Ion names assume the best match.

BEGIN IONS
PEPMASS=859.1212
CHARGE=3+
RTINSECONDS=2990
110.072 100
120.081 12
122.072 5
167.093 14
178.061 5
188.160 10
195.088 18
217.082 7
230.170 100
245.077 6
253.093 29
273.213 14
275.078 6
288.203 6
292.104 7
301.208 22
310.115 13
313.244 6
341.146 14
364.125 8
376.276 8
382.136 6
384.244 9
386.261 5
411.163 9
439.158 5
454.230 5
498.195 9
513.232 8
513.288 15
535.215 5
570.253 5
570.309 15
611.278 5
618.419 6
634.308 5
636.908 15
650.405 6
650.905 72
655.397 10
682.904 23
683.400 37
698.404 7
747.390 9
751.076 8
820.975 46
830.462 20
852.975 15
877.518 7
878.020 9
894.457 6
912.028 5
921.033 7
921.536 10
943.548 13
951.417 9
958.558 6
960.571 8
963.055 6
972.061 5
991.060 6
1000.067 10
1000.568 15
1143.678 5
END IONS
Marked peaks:
513.23,y(4)
570.25,y(5)
301.21,b(1)
634.31,b(4)
747.39,b(5)
894.46,b(6)
682.90,b(8)(2+)
852.98,b(12)(2+)
384.24,b(2)-CH4SO
513.29,b(3)-CH4SO
570.31,b(4)-CH4SO
830.46,b(6)-CH4SO
943.55,b(7)-CH4SO
273.21,a(1)
310.12,internal-GHD
341.15,internal-PGAD
364.13,internal-HDE-H2O
382.14,internal-HDE
411.16,internal-TGHD
439.16,internal-GHDE
454.23,internal-PGADL
618.42,internal-FIK(tmt)
110.07,immonium H
120.08,immonium F
230.17,tag ion
Putative peptide: (tmt)-AM(ox)EGIFIK(tmt)PGADLSTGHDEL (0.90)
Elemental formula: C108[13C]8H185N25[15N]2O36S
Error: +0.5 ppm
Explained intensity: 50%
Backbone bonds with an ion: 8 of 19
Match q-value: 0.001
Protein's organism: Mus musculus
Neutral mass: 2574.342 Da
Order taken from the database: M2-G4, I7-K8, P9-D12, L13-T15, H17-L20

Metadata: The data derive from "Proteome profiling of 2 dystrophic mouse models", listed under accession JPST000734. The specimen is from Mus musculus. Protease: trypsin. The measurements used Q Exactive as the mass spectrometer and HCD for fragmentation.